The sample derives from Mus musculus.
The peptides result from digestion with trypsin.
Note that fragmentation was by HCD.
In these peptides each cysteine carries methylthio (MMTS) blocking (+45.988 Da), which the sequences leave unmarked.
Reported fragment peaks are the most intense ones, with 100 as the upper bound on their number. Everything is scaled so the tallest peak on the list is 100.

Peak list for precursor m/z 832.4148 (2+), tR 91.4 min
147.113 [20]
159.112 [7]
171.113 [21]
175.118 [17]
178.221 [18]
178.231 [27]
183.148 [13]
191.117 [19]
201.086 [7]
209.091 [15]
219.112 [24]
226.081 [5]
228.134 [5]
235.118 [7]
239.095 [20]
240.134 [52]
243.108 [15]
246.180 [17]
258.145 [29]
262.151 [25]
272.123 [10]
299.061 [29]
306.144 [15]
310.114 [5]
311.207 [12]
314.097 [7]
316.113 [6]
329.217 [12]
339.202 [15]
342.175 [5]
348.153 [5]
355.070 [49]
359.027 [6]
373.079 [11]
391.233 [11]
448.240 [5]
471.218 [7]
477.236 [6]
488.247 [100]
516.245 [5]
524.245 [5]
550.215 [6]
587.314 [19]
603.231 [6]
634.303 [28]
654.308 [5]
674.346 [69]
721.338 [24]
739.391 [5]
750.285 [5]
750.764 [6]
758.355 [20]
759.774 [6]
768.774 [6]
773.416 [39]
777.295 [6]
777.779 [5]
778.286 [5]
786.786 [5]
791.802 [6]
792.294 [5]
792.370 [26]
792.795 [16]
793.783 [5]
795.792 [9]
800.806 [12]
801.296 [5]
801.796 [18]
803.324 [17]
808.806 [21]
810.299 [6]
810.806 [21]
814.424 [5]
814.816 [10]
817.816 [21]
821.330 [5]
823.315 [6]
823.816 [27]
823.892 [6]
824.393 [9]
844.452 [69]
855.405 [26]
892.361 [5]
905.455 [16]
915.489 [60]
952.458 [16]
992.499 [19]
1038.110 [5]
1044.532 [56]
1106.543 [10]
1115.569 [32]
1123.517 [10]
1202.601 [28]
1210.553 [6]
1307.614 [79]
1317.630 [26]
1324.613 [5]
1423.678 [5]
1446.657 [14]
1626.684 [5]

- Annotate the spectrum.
  147.113 is y1 +K; 634.303 is y6; 721.338 is y7 +S; 792.370 is y8 +A; 905.455 is y9 +L; 1123.517 is y11 +SM; 1210.553 is y12 +S; 1307.614 is y13 +P; 654.308 is y13^2; 171.113 is b2 +VA; 258.145 is b3 +S; 240.134 is b3-H2O; 339.202 is b4-H2O; 823.892 is p-NH3^2; 824.393 is p-NH3^2 M+1

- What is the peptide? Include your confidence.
  VASVPSSMLASPDTSSK [secure, 99%]

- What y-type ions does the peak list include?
  y1, y6, y7, y8, y9, y11, y12 and y13.

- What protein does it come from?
  Inactive tyrosine-protein kinase PRAG1 (Prag1, Q571I4), residues 1033 to 1049.

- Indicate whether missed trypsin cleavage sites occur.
  The peptide contains none.

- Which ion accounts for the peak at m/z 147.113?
  The annotation at m/z 147.113 is y1, which stands for the last residue (K), charge 1+.